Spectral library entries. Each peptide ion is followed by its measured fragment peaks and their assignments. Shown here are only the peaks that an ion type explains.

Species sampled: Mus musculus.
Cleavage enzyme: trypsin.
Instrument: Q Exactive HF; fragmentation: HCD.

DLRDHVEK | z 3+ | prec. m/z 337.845
• 102.06; 18 <immonium E>
• 110.07; 44 <immonium H>
• 129.10; 100 <y(1)-H2O+>
• 130.09; 85 <y(1)-NH3+>
• 147.11; 91 <y(1)+>
• 201.12; 53 <a(2)+>
• 229.12; 20 <b(2)+>
• 258.14; 31 <y(2)-H2O+>
• 276.16; 22 <y(2)+>
• 299.50; 62 <y(7)+++>
• 319.16; 62 <b(5)++>
• 331.84; 26 <precursor-H2O+++>
• 368.69; 15 <b(6)++>
• 375.22; 31 <y(3)+>
• 385.22; 17 <b(3)+>
• 500.25; 27 <b(4)+>
• 522.28; 32 <internal LRDH>
• 637.31; 71 <b(5)+>
Confidence: secure, 99%

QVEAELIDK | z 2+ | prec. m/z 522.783
• 101.07; 26 <a(1)+>
• 102.06; 45 <immonium E>
• 129.10; 44 <y(1)-H2O+>
• 130.09; 33 <y(1)-NH3+>
• 147.11; 60 <y(1)+>
• 200.14; 46 <a(2)+>
• 201.09; 24 <internal EA>
• 210.12; 21 <b(2)-H2O+>
• 211.11; 29 <b(2)-NH3+>
• 262.14; 94 <y(2)+>
• 340.15; 30 <b(3)-NH3+>
• 375.22; 39 <y(3)+>
• 488.31; 41 <y(4)+>
• 513.78; 100 <precursor-H2O++>
• 539.24; 26 <b(5)-H2O+>
• 617.35; 26 <y(5)+>
• 652.33; 41 <b(6)-H2O+>
• 688.39; 46 <y(6)+>
• 799.42; 25 <y(7)-H2O+>
• 817.43; 58 <y(7)+>
Confidence: secure, 99%

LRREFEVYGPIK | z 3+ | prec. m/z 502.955
• 120.08; 9 <immonium F>
• 129.10; 31 <y(1)-H2O+>
• 130.09; 38 <y(1)-NH3+>
• 136.08; 14 <immonium Y>
• 147.11; 43 <y(1)+>
• 253.16; 4 <b(2)-NH3+>
• 416.23; 14 <b(6)++>
• 465.76; 14 <b(7)++>
• 547.29; 10 <b(8)++>
• 575.80; 100 <b(9)++>
• 624.33; 32 <b(10)++>
• 680.87; 13 <b(11)++>
• 697.38; 4 <y(11)++>
Confidence: secure, 99%